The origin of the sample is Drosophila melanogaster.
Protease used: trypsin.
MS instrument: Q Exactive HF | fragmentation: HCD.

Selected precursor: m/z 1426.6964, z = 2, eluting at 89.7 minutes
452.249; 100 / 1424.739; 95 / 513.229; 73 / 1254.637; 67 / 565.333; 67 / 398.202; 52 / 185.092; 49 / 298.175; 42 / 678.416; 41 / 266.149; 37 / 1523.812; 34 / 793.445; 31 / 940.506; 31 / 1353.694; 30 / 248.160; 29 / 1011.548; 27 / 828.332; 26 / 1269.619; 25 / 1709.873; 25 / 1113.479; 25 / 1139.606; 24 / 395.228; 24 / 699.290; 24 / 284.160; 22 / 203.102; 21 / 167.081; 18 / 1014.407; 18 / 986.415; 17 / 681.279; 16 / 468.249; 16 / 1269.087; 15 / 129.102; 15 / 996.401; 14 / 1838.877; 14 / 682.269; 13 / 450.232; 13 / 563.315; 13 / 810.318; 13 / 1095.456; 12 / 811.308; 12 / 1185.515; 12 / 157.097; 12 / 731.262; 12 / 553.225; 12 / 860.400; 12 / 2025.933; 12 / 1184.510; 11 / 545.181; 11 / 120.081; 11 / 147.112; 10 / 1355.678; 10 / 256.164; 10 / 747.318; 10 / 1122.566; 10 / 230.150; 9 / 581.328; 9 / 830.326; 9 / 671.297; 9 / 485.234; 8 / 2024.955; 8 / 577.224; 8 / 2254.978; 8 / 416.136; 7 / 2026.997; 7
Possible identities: {"TTIPSVNDGEEWVAVDQAFDILGFTK": "90%"}
Mods: none
Elemental formula: C129H194N30O43
Monoisotopic mass: 2851.3916 Da
Error: -4.7 ppm
Intensity explained: 66%
Backbone bonds with an ion: 16 of 25
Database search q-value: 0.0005
From protein: Isoform 7b of Myosin heavy chain, muscle (Mhc, P05661-5)
Residues: 317-342
Species: Drosophila melanogaster
Ions assigned: 147.112 y1 | 248.160 y2 | 395.228 y3 | 452.249 y4 | 565.333 y5 | 678.416 y6 | 793.445 y7 | 940.506 y8 | 1011.548 y9 | 1139.606 y10 | 1254.637 y11 | 1353.694 y12 | 1424.739 y13 | 1523.812 y14 | 1709.873 y15 | 203.102 b2 | 129.102 y1-H2O | 230.150 y2-H2O | 185.092 b2-H2O | 298.175 b3-H2O | 581.328 b6-H2O | 266.149 int(PSV-H2O) | 284.160 int(PSV) | 398.202 int(PSVN) | 513.229 int(PSVND) | 120.081 F immonium